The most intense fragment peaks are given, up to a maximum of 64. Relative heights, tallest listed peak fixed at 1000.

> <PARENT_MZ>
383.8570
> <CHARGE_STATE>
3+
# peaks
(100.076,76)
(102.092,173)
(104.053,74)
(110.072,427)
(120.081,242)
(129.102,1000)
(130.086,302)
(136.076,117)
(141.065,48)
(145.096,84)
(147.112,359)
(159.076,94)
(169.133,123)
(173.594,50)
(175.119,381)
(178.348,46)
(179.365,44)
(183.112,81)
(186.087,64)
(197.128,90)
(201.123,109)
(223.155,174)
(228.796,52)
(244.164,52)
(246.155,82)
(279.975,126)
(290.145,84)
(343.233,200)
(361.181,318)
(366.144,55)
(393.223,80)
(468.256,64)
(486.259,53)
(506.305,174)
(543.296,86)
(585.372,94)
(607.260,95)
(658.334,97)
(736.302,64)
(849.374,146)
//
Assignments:
- imm M, 104.05
- a(2), 145.10
- y(1), 175.12
- y(2), 290.15
- int. TKL, 343.23
- y(3), 361.18
- y(5), 607.26
- b(6), 658.33
- y(6), 736.30
- y(7), 849.37
Suggested sequence: ATKLEDMADR (very strong, 99%)
Modifications: none
Elemental formula: C46H80N14O18S
Monoisotopic mass: 1148.5496 Da
Mass error: -0.3 ppm
Cleavages seen: 7 of 9
Protein: Probable siderophore transport system ATP-binding protein YusV (yusV, O32188)
Organism: Bacillus subtilis
Measured neutral mass: 1148.549 Da

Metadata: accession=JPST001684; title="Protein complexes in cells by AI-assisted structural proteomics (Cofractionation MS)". The sample was taken from Bacillus subtilis subsp. subtilis str. 168. Experimental condition: strain: 168. The digesting enzyme was trypsin. Run on Q Exactive.